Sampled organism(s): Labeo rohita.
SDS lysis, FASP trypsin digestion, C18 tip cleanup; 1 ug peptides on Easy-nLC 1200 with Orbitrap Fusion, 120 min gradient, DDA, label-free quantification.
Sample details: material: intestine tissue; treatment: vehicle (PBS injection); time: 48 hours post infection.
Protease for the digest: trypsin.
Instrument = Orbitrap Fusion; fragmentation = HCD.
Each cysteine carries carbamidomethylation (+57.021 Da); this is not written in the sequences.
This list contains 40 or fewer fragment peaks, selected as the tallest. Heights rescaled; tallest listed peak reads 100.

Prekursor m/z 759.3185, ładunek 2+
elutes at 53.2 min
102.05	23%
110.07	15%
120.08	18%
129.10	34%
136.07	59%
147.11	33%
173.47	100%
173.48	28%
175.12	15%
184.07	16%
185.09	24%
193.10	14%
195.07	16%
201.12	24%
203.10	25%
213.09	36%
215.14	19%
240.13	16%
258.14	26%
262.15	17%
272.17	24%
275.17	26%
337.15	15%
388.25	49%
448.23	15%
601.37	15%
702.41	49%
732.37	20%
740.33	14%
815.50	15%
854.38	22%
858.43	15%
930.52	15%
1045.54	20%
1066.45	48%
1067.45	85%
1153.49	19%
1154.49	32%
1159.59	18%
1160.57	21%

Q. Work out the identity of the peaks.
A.
175.12 y1
262.15 y2
448.23 y3
740.33 y5
854.38 y6
1066.45 y8
1153.49 y9
184.07 b3-H2O
102.05 imm E
136.07 imm Y

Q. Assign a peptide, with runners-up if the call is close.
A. GSGYSPDNYEWSR - 99%

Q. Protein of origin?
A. non-specific serine/threonine protein kinase (H4Q32_015482, A0ABQ8LIK8), residues 1022 to 1034 (not unique: other genes encoding it, 1).

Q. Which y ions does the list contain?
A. y1, y2, y3, y5, y6, y8 and y9.

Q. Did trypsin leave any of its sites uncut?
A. Missed sites: 0.